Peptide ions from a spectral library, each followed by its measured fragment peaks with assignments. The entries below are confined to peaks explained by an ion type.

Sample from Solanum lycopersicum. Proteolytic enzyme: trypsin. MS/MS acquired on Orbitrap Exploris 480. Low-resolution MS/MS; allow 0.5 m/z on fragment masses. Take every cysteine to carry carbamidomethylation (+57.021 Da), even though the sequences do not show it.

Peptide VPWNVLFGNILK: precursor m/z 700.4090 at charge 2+
129.12	31	y1-H2O
147.11	35	y1
159.04	36	imm. W
169.09	43	a2
197.17	38	b2
260.16	47	y2
365.26	18	b3-H2O
383.12	25	b3
469.26	21	a4 or y4-H2O
487.37	19	y4
497.31	34	b4
544.32	45	y5
545.23	20	y5 isotope
568.29	21	a5
804.44	94	y7
805.39	19	y7 isotope
856.51	19	b7
903.60	58	y8
913.48	17	b8
1017.68	100	y9
1018.65	19	y9 isotope
1203.66	94	y10
1204.73	36	y10 isotope
Match confidence: 0.99

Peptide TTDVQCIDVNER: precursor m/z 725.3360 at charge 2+
175.07	36	y1 or a2
185.02	21	b2-H2O
203.04	26	b2
300.11	47	b3-H2O
318.06	81	b3
389.26	19	a4
417.26	16	b4
418.18	30	y3
453.22	9	y7++
517.24	62	y4
528.25	13	b5-NH3
632.30	55	y5
633.33	15	y5 isotope
745.37	28	y6
905.40	86	y7
906.35	35	y7 isotope
1015.41	24	b9-NH3 or y8-H2O
1016.38	42	y8-NH3
1017.44	18	y8-NH3 isotope
1033.43	100	y8
1034.59	27	y8 isotope
1132.46	27	y9
1230.47	13	y10-NH3
1247.54	43	y10
1248.46	17	y10 isotope
Match confidence: 0.99

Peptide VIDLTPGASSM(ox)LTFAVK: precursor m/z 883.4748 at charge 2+
185.13	20	a2
213.18	20	b2
317.12	10	y3
328.21	59	b3
413.27	15	a4
441.27	11	b4
464.31	11	y4
612.82	26	y12++
621.32	10	b6-H2O
825.39	10	y7
874.32	10	precursor-H2O++
1127.67	10	y11
1224.62	100	y12
1225.58	36	y12 isotope
1325.55	13	y13
Match confidence: 0.99